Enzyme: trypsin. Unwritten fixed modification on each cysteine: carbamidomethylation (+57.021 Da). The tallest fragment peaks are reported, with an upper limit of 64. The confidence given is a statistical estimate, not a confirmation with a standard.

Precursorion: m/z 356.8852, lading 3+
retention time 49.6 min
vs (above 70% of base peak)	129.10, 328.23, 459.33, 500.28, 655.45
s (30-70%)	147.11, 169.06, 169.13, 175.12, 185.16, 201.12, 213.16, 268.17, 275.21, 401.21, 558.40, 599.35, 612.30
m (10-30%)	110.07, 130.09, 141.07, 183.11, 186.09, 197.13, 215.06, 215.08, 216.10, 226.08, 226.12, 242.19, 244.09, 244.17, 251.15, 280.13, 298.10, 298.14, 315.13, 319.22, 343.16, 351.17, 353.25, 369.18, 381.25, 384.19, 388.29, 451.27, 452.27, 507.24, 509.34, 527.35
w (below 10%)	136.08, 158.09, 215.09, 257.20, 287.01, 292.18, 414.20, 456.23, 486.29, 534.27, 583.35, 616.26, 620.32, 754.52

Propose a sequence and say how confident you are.
ANEVPVAIKK
Match confidence: 0.99
Competing matches: n/a

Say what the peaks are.
- y1-18, 129.10
- y6^2+, 328.23
- y6, 655.45
- y4, 459.33
- internal PVA, 268.17
- y2, 275.21
- y5, 558.40
- y1, 147.11
- b2-17, 169.06
- y1-17, 130.09
- b2, 186.09
- internal PVAI, 381.25
- b3, 315.13
- y3, 388.29
- b3-17, 298.10
- internal NEV, 343.16
- internal PVAIK, 509.34
- y2-18, 257.20
- b4, 414.20
- y7, 754.52
- a2, 158.09